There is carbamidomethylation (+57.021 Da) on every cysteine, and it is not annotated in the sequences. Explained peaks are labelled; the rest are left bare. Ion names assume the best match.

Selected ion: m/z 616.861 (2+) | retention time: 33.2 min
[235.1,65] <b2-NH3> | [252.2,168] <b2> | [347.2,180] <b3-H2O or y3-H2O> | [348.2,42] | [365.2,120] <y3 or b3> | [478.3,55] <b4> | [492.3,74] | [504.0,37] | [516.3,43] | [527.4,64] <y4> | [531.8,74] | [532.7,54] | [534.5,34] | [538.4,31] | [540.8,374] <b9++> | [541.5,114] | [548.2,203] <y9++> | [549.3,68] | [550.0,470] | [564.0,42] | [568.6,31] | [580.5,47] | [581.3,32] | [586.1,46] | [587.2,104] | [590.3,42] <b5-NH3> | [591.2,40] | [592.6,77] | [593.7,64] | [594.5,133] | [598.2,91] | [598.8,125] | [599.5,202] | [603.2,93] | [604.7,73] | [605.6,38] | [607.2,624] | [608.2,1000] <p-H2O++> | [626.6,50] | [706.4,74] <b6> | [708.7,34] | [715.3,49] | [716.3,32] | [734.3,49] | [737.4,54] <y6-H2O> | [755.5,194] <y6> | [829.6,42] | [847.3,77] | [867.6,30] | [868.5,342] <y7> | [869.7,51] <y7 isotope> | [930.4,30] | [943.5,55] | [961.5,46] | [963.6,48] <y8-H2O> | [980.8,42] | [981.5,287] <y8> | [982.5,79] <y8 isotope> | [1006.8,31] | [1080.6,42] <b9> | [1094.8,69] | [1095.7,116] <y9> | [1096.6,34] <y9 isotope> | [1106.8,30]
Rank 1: HNLIEVR[Label:13C(6)]PDK[Label:13C(6)]
Posterior probability: 99%
Also possible: nothing close
Modifications: a heavy SILAC label on R7 and a heavy SILAC label on K10
Molecular formula: C41[13C]12H89N17O16
Share of listed intensity explained: 50%
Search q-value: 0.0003
Precursor neutral mass: 1231.707 Da
Order not shown by the fragments: E5-V6, R7-D9

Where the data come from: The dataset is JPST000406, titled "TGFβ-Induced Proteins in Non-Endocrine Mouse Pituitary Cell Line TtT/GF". The material is from Mus musculus. Recorded for this sample: strain: TtT/GF; material: cultured cells; silac mix: vehicle (light) and SB431542 TGFβ receptor I inhibitor (heavy); fraction: fraction 12. Enzyme used for proteolysis: trypsin. Mass spectrometer: LTQ Orbitrap. MS2 resolution: low (0.5 m/z tolerance).